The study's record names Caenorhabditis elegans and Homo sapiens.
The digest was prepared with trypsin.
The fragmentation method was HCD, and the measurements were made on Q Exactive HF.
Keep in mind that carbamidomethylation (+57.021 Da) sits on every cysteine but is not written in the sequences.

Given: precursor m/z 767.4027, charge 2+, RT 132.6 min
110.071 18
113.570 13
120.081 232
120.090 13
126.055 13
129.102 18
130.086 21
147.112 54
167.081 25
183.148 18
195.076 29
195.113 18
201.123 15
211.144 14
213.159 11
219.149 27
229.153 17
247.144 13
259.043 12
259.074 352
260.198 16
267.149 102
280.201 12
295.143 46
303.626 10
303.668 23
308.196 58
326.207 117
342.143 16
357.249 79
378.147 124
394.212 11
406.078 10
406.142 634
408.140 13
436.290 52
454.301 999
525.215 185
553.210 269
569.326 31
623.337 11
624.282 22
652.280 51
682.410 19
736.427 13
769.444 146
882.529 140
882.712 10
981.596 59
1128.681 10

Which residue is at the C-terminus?
The residue is lysine (K).

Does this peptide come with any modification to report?
Yes, the peptide carries cyclisation to pyroglutamate on the N-terminus and oxidation on M2.

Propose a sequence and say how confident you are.
(pyro)-QM(ox)FFVISLDPPIK
Conf.: very high, 99%
Runners-up: nothing close

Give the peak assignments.
120.08 -> imm F | 129.10 -> y1-H2O | 130.09 -> y1-NH3 | 147.11 -> y1 | 183.15 -> int. PI-CO | 195.08 -> b2-CH4SO | 195.11 -> int. PP | 201.12 -> int. IS | 211.14 -> int. PI | 213.16 -> int. VI | 219.15 -> int. FV-CO | 247.14 -> int. FV | 259.07 -> b2 | 260.20 -> y2 | 267.15 -> int. FF-CO | 295.14 -> int. FF | 308.20 -> int. PPI | 342.14 -> b3-CH4SO | 357.25 -> y3 | 378.15 -> a3 | 394.21 -> int. FFV | 406.14 -> b3 | 436.29 -> y4-H2O | 454.30 -> y4 | 525.22 -> a4 | 553.21 -> b4 | 569.33 -> y5 | 624.28 -> a5 | 652.28 -> b5 | 682.41 -> y6 | 769.44 -> y7 | 882.53 -> y8 | 981.60 -> y9

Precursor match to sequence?
m/z (calc) = 767.4047; error = -2.6 ppm.

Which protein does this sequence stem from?
FACT complex subunit SSRP1 (SSRP1, Q08945, Homo sapiens), residues 252 to 264.

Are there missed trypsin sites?
No, none.